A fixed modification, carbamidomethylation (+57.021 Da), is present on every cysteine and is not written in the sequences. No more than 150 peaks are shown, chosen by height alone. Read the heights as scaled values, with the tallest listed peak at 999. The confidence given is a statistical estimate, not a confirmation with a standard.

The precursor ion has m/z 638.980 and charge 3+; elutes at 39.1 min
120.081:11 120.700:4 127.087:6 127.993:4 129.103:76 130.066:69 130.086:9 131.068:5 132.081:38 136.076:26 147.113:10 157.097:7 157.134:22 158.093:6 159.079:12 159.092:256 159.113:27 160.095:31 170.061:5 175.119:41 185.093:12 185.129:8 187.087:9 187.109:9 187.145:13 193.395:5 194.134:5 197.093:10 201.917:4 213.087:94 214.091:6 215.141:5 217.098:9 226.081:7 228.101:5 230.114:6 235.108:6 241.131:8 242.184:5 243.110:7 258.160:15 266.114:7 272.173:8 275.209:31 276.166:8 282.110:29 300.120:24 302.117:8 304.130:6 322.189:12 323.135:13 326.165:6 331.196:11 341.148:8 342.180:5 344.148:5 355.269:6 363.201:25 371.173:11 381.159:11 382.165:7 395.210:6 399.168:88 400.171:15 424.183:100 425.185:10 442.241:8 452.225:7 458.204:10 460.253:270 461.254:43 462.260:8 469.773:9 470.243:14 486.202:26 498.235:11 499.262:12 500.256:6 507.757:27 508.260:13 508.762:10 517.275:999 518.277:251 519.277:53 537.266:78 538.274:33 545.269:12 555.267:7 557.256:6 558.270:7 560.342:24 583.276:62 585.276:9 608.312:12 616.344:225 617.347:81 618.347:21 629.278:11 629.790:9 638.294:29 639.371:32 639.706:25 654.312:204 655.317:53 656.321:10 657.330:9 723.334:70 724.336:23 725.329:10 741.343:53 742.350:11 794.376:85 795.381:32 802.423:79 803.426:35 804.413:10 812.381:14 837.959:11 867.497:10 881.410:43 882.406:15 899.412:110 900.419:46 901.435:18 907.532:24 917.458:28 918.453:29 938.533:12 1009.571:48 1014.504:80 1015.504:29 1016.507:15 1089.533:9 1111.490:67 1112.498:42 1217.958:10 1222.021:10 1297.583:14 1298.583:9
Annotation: 175.119 -> y1; 276.166 -> y2; 363.201 -> y3; 460.253 -> y4; 517.275 -> y5; 616.344 -> y6; 802.423 -> y7; 917.458 -> y8; 1014.504 -> y9; 507.757 -> y9^2; 901.435 -> b10; 158.093 -> y1-17; 258.160 -> y2-18; 442.241 -> y4-18; 499.262 -> y5-18; 129.103 -> internal VG-28; 157.097 -> internal VG; 157.134 -> internal LA-28; 159.079 -> internal GT; 185.093 -> internal SP; 185.129 -> internal LA; 187.145 -> internal TL-28; 213.087 -> internal PD; 215.141 -> internal TL; 230.114 -> internal ASA; 282.110 -> internal SPD-18; 300.120 -> internal SPD; 302.117 -> internal DW; 399.168 -> internal PDW; 458.204 -> internal DWVG; 486.202 -> internal SPDW; 498.235 -> internal PDWV; 159.092 -> imm(W); 160.095 -> imm(W) M+1; 214.091 -> internal PD M+1; 400.171 -> internal PDW M+1; 461.254 -> y4 M+1; 462.260 -> y4 M+2; 508.260 -> y9^2 M+1; 508.762 -> y9^2 M+2; 518.277 -> y5 M+1; 519.277 -> y5 M+2; 617.347 -> y6 M+1; 618.347 -> y6 M+2; 803.426 -> y7 M+1; 1015.504 -> y9 M+1; 1016.507 -> y9 M+2
What it could be:
1. (+42.01)-PSSGTLASASPDWVGPSTR, 0.90
Modified residues: acetylation on the N-terminus
Formula: C82H127N23O30
Calculated mass: 1913.9119 Da
Matched intensity: 61%
Protein match: Disabled homolog 2-interacting protein (DAB2IP, Q5VWQ8)
Species: Homo sapiens
Measured neutral mass: 1913.918 Da

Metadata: The sample was obtained from Homo sapiens. The digest was prepared with trypsin. The experiment used HCD for fragmentation.